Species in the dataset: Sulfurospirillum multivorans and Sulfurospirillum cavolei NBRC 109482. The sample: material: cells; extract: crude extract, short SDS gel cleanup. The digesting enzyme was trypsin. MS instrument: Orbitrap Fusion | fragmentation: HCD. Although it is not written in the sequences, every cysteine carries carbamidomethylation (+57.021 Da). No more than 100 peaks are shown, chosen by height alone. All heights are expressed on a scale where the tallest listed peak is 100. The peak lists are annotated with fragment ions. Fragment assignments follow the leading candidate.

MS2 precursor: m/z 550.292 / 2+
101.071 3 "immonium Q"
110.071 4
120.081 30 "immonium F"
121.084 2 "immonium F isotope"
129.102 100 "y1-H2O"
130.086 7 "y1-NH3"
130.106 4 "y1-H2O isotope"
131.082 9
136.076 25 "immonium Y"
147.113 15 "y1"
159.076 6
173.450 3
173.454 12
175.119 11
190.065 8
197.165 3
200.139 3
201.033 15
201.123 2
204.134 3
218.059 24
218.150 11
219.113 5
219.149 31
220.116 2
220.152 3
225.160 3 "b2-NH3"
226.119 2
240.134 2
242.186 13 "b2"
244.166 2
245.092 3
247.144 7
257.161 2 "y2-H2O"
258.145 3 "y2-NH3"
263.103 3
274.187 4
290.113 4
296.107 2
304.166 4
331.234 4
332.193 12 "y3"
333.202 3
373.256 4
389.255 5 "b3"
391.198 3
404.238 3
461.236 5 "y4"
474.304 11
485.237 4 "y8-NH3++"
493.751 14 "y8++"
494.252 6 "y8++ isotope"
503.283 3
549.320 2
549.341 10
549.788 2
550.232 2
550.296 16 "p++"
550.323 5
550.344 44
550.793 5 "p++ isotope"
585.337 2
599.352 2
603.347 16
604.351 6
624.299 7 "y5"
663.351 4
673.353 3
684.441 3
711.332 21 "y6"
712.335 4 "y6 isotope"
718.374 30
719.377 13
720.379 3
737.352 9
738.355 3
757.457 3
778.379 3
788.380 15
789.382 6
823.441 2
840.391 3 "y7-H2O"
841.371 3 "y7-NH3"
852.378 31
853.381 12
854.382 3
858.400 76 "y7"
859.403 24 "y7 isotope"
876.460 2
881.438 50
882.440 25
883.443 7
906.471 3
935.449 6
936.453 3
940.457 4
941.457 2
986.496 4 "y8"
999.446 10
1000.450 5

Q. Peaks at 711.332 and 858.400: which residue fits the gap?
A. The difference is 147.068, which corresponds to phenylalanine (F), residue mass 147.068.

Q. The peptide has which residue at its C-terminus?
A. K, lysine.

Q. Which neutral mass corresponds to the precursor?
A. It comes to 1098.569 Da, via (m/z − 1.00728) × 2.

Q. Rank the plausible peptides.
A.
#1 LKFSYEGQK - secure, 99%
Apparently also in the isolation window: GCYDETVVR (2+), giving y1 175.12, b2 218.06, y2 274.19, y3 373.26, y4 474.30, y5 603.35, y6 718.37, y7 881.44